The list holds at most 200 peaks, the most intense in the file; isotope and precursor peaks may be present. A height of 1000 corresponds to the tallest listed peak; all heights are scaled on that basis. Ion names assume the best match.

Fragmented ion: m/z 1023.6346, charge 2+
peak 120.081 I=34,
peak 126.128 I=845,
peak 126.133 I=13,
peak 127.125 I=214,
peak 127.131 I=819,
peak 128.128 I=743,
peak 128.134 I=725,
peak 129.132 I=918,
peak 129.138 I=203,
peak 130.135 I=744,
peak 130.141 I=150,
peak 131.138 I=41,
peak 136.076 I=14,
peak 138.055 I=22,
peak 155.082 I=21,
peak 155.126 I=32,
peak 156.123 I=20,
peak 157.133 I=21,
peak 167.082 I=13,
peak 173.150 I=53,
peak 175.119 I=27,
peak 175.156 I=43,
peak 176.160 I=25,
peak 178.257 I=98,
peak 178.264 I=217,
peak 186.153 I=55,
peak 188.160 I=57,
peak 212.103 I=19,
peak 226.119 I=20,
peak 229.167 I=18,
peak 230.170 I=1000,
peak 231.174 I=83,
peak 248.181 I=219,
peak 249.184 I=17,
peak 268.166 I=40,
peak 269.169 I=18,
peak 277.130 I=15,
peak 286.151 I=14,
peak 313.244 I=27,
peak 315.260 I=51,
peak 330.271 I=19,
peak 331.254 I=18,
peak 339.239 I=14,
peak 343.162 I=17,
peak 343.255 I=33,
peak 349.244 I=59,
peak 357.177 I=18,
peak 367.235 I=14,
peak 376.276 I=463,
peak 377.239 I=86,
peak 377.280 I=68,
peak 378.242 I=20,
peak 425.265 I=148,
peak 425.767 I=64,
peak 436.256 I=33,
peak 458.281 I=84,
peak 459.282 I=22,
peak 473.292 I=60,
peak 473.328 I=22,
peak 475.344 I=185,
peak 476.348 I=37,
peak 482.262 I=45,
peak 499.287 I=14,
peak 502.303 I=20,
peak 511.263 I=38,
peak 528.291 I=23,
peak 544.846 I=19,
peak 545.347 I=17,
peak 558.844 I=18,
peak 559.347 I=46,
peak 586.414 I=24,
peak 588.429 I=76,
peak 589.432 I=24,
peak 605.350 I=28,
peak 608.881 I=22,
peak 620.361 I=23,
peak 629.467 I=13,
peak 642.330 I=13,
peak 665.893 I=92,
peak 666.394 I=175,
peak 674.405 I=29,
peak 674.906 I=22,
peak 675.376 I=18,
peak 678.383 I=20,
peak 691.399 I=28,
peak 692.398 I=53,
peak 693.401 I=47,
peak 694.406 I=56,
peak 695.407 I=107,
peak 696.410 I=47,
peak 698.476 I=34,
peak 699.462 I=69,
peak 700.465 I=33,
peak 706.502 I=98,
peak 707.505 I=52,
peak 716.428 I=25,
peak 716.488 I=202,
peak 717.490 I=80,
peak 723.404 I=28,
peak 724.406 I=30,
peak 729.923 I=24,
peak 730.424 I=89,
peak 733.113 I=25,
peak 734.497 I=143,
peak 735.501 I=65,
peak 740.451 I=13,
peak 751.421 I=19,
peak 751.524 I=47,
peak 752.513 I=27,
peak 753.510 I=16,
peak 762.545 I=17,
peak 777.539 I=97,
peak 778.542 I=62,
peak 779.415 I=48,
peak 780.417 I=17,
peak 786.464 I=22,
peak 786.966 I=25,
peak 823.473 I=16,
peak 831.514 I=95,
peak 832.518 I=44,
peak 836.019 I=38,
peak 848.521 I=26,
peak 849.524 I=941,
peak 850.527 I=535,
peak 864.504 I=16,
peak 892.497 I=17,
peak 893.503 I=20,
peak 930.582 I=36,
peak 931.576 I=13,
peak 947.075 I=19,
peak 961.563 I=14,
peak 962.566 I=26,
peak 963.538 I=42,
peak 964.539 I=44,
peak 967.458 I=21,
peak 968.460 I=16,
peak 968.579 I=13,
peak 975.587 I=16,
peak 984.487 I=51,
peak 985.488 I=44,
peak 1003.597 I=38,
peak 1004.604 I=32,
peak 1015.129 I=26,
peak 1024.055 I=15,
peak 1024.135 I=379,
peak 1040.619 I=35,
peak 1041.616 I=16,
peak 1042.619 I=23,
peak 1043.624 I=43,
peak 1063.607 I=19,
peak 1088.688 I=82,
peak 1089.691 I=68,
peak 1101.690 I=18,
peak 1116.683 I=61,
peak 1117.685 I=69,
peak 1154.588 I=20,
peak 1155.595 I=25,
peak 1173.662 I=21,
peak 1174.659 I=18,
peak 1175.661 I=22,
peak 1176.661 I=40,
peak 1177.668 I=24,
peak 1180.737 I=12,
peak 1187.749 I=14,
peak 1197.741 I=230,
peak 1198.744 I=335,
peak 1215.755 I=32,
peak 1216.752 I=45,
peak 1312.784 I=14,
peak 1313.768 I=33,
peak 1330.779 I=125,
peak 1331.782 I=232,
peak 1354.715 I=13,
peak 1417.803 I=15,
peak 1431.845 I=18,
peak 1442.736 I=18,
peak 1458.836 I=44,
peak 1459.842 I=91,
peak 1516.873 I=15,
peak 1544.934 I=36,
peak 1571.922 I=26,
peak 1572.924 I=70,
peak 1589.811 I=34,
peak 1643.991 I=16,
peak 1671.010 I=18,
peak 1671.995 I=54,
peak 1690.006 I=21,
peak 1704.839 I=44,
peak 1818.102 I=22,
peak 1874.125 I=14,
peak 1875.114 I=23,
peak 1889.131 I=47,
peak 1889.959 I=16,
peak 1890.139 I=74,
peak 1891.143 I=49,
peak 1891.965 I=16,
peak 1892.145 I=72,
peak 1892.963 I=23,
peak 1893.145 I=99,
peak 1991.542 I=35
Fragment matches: 376.276 y1 +K[+229.1629], 475.344 y2 +V, 588.429 y3 +L, 716.488 y4 +Q, 831.514 y5 +D, 930.582 y6 +V, 1197.741 y9 +PGL, 377.239 b1 +[+229.1629]-F, 734.497 b2 +K[+229.1629], 849.524 b3 +D, 1003.597 b5 +PG, 1116.683 b6 +L, 558.844 b6++, 1215.755 b7 +V, 1330.779 b8 +D, 665.893 b8++, 1458.836 b9 +Q, 729.923 b9++, 1571.922 b10 +L, 786.464 b10++, 698.476 y4-H2O, 699.462 y4-NH3, 349.244 a1, 706.502 a2, 1088.688 a6, 1187.749 a7, 1015.129 p-NH3++, 155.082 internal PG, 268.166 internal PGL, 343.162 internal VDQ, 357.177 internal DQL, 367.235 internal PGLV, 473.292 internal K[+229.1629]D, 482.262 internal PGLVD, 120.081 imm(F), 230.170 intact tag, 126.128 reporter ion, 126.133 reporter ion, 127.125 reporter ion, 127.131 reporter ion, 128.128 reporter ion, 128.134 reporter ion, 129.132 reporter ion, 129.138 reporter ion, 130.135 reporter ion, 130.141 reporter ion, 131.138 reporter ion, 231.174 intact tag 13C, 269.169 internal PGL 13C, 377.280 y1 13C, 378.242 b1 13C, 476.348 y2 13C, 589.432 y3 13C, 700.465 y4-NH3 13C, 707.505 a2 13C, 717.490 y4 13C, 735.501 b2 13C, 786.966 b10++ 13C, 832.518 y5 13C, 850.527 b3 13C, 1004.604 b5 13C, 1089.691 a6 13C, 1117.685 b6 13C, 1198.744 y9 13C, 1216.752 b7 13C
Sequence: [+229.1629]-FK[+229.1629]DPGLVDQLVK[+229.1629] 99%
Modified residues: a TMT 6/10/11-plex tag on the N-terminus, a TMT 6/10/11-plex tag on K2 and a TMT 6/10/11-plex tag on K12; Formula: C87[13C]12H163N18[15N]3O24; Monoisotopic mass: 2045.2493 Da; Explained intensity: 68%; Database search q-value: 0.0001; Protein's organism: Cricetulus griseus; Observed mass: 2045.255 Da; Stretches of unproven order: P4-G5

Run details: Taxon: Cricetulus griseus. The sample: tmt channels: CHO-K1-IgG cells, CHL-YN-IgG cells, lung tissue (triplicates); fraction: 24. Enzyme: trypsin. Fragmentation by HCD; spectra measured on Orbitrap Fusion Lumos.